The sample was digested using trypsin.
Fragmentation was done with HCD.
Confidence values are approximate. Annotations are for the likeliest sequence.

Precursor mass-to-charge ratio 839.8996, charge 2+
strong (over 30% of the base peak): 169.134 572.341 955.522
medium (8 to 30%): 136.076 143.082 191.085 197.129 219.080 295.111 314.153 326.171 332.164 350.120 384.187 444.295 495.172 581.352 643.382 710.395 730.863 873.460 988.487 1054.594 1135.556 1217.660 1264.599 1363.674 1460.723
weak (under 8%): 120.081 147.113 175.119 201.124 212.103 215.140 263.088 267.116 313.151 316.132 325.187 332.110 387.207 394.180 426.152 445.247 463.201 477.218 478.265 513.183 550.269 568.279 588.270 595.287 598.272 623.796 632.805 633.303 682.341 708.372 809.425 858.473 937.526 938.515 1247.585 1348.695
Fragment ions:
| m/z | ion |
|---|---|
| 120.081 | immonium F |
| 136.076 | immonium Y |
| 175.119 | y(1) |
| 191.085 | a(2) |
| 219.080 | b(2) |
| 316.132 | b(3) |
| 326.171 | internal-PVE |
| 444.295 | y(4) |
| 568.279 | y(9)(2+) |
| 581.352 | y(5) |
| 588.270 | internal-PVEFD |
| 623.796 | y(10)-H2O(2+) |
| 632.805 | y(10)(2+) |
| 633.303 | y(10)(2+)+i |
| 682.341 | y(11)(2+) |
| 710.395 | y(6) |
| 730.863 | y(12)(2+) |
| 873.460 | y(7) |
| 988.487 | y(8) |
| 1135.556 | y(9) |
| 1264.599 | y(10) |
| 1363.674 | y(11) |
| 1460.723 | y(12) |
Call: SMPVEFDYEHGLVR, 99%
Formula: C75H111N19O23S; Calculated monoisotopic mass: 1677.7821 Da; Share of listed intensity explained: 39%; Backbone bonds with an ion: 10 of 13; Observed mass: 1677.785 Da; Order not fixed by the main ion series: S1-M2, G11-V13